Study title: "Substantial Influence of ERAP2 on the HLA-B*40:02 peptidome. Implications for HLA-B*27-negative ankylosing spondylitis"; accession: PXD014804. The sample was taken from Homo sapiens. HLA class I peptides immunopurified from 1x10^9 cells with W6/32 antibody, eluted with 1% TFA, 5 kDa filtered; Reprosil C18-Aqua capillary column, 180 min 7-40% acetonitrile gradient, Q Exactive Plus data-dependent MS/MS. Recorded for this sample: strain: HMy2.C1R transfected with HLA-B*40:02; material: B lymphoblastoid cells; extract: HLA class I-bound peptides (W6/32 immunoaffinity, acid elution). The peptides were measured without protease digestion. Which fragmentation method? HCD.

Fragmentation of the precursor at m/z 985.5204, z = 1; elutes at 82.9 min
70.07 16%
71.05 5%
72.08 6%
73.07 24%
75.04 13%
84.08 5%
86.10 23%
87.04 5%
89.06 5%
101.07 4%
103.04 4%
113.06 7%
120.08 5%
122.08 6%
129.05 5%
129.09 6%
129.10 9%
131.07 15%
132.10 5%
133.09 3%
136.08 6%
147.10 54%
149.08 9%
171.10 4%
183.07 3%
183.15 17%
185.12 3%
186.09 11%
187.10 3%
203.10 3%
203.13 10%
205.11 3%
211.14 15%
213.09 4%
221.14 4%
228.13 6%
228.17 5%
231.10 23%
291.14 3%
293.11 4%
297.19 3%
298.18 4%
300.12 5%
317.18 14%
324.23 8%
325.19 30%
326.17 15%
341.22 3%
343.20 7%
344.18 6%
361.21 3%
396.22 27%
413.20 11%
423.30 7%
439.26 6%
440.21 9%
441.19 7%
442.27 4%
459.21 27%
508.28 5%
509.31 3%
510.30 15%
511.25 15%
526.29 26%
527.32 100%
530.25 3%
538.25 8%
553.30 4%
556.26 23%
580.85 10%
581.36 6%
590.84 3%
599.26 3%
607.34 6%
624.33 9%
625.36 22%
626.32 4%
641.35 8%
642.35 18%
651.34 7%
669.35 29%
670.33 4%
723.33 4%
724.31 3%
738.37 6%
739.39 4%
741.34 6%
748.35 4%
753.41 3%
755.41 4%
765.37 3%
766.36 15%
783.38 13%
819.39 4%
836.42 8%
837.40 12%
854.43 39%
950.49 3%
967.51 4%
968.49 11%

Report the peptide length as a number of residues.
It has 9 residues.

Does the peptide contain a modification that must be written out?
None.

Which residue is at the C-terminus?
L/I (leucine or isoleucine).

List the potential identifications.
TEIDPINAL [secure]

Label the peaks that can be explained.
  70.07 P immonium
  86.10 L/I immonium
  132.10 y1
  183.15 int PI-CO
  186.09 int NA
  203.10 a2
  211.14 int PI
  213.09 int DP
  228.13 int IN
  231.10 b2
  317.18 y3
  325.19 int PIN
  326.17 int IDP
  344.18 b3
  396.22 int PINA
  439.26 int IDPI
  440.21 int DPIN
  459.21 b4
  510.30 y5-NH3
  527.32 y5
  538.25 b5-H2O
  556.26 b5
  624.33 y6-H2O
  641.35 a6
  642.35 y6
  651.34 b6-H2O
  669.35 b6
  765.37 b7-H2O
  766.36 b7-NH3
  783.38 b7
  836.42 b8-H2O
  837.40 b8-NH3
  854.43 b8
  967.51 prec-H2O
  968.49 prec-NH3

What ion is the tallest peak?
m/z 527.32 is assigned as y5, that is, the last 5 residues (PINAL), charge 1+.

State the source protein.
Adenosylhomocysteinase (AHCY, P23526), residues 242 to 250.